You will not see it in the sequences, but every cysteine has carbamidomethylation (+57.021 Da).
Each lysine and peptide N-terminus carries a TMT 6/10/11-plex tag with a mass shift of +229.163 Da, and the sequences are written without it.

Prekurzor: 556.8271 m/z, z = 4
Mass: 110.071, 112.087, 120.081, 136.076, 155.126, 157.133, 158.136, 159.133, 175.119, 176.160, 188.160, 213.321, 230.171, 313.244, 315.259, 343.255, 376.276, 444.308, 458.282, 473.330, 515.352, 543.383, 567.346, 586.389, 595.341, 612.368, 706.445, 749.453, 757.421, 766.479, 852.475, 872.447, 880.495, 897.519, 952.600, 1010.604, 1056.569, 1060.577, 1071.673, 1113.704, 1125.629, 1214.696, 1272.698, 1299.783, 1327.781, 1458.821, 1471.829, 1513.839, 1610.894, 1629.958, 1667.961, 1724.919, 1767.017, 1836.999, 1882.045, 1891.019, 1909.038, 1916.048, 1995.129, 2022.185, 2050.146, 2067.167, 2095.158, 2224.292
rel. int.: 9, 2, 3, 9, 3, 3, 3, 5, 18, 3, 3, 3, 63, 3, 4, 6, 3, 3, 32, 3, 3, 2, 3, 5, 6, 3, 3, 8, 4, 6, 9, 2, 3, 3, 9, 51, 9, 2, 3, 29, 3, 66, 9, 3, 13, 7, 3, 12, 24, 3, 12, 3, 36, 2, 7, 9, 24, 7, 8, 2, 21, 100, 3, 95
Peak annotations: y1 at 175.119, y4 at 766.479, y5 at 897.519, y6 at 1010.604, y7 at 1125.629, y8 at 1272.698, y9 at 1629.958, y10 at 1767.017, y11 at 1882.045, b1 at 343.255, b2 at 458.282, b3 at 595.341, b4 at 952.600, b6 at 1214.696, b7 at 1327.781, b8 at 1458.821, y2-NH3 at 515.352, y3-NH3 at 586.389, y4-NH3 at 749.453, y5-NH3 at 880.495, a1 at 315.259, a3 at 567.346, a7 at 1299.783, p at 2224.292, int. DHKF at 757.421, imm. H at 110.071, imm. R-NH3 at 112.087, imm. F at 120.081, imm. Y at 136.076, tag ion at 230.171
Top hit: LDHKFDLMYAKR (0.99)
Molecular formula: C94[13C]12H169N22[15N]3O24S
Monoisotopic mass: 2223.2807 Da
Mass error: -0.6 ppm
Intensity explained: 60%
Bonds covered: 9 of 11
Neutral mass: 2223.279 Da

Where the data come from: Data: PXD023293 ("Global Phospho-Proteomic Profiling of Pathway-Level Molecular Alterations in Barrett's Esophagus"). Material from Homo sapiens was analysed. Recorded for this sample: material: esophageal biopsy; multiplexed: Barrett's esophagus, paired adjacent normal and non-Barrett's control biopsies. For digestion, trypsin was used. Source instrument: Q Exactive HF-X. Multiply charged fragments may be listed at their singly charged m/z, since the data were charge-deconvoluted.